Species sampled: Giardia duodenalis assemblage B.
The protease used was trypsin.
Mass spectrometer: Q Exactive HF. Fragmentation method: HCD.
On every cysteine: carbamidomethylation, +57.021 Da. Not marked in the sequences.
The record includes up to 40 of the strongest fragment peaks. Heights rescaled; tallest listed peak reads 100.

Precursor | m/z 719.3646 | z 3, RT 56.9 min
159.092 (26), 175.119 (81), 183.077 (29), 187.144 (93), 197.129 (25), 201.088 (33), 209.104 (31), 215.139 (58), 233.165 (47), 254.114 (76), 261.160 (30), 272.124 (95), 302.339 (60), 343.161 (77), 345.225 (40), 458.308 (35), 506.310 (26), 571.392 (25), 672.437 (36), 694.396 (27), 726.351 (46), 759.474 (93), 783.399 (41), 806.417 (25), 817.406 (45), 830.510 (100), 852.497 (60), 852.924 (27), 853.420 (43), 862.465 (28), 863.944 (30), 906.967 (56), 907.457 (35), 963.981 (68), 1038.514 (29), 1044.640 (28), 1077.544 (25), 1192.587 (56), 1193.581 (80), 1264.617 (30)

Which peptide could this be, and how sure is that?
TLTEEQCSYTLASTLLGLR (probable, 90%)

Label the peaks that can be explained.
[(175.119, "y1"), (187.144, "a2"), (197.129, "b2-H2O"), (215.139, "b2"), (345.225, "y3"), (458.308, "y4"), (571.392, "y5"), (672.437, "y6"), (759.474, "y7"), (783.399, "y14-NH3++"), (830.510, "y8"), (1044.640, "y10")]

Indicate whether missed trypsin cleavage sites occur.
None.

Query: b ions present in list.
b2.